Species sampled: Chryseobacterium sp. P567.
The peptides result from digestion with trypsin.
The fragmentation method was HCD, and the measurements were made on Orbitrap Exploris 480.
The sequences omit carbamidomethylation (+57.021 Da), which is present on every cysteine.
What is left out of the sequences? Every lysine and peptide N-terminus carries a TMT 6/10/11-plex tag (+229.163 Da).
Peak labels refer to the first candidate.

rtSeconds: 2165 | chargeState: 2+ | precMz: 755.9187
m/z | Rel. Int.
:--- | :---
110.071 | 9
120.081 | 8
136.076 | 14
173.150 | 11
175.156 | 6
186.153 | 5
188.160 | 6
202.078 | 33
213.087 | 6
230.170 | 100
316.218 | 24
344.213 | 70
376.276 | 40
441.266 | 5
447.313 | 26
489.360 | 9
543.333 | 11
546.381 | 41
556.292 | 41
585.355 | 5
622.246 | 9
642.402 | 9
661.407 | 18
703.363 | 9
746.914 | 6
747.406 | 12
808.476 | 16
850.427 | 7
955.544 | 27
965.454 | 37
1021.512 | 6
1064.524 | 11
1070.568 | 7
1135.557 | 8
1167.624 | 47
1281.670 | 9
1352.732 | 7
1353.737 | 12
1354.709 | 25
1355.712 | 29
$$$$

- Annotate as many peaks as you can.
  y1 (376.276); y2 (447.313); y3 (546.381); y4 (661.407); y5 (808.476); y6 (955.544); y7 (1070.568); y8 (1167.624); b1 (344.213); b2 (441.266); b3 (556.292); b4 (703.363); b5 (850.427); b6 (965.454); b7 (1064.524); b8 (1135.557); a1 (316.218); p-H2O++ (746.914); p-NH3++ (747.406); internal PD (213.087); internal PDFFD (622.246); immonium F (120.081); cleaved tag (230.170)

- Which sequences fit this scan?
  NPDFFDVAK (confident)

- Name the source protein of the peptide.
  YceI family protein (EU348_01150, A0A411DHL6, Chryseobacterium indologenes), residues 119 to 127.

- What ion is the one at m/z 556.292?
  At m/z 556.292 the ion is b3, which denotes the first 3 residues (NPD), charge 1+.

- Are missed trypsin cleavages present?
  Missed cleavages: none.

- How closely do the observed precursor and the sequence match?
  Expected m/z 755.9189; deviation -0.3 ppm.